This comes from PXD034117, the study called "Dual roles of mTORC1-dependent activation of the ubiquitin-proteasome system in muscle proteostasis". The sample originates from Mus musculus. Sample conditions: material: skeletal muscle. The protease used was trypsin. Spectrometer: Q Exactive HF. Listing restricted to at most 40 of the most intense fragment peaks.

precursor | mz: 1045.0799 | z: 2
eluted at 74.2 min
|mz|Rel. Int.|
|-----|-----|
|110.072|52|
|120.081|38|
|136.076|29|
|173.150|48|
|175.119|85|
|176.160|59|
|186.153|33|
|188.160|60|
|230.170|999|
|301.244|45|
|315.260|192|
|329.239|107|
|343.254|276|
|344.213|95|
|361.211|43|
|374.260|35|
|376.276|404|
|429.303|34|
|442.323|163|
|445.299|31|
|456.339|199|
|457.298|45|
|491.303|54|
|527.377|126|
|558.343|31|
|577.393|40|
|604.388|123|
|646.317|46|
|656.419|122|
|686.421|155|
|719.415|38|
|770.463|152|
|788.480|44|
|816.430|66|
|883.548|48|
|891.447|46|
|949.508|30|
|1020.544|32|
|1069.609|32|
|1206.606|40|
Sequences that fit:
* [TMT6plex]-ILAENLGEATEDLDK[TMT6plex] (prob. 0.99)
Intensity explained: 67%
Cleavages seen: 12 of 14
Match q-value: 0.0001
From protein: Intermembrane lipid transfer protein VPS13C (Vps13c, Q8BX70)
Residues: 1364-1378
Stretches of unproven order: G7-E8, T10-E11
Peaks accounted for: 376.276 y1, 491.303 y2, 604.388 y3, 719.415 y4, 949.508 y6, 1020.544 y7, 1206.606 y9, 343.254 b1, 456.339 b2, 527.377 b3, 656.419 b4, 770.463 b5, 883.548 b6, 1069.609 b8, 315.260 a1, 230.170 intact tag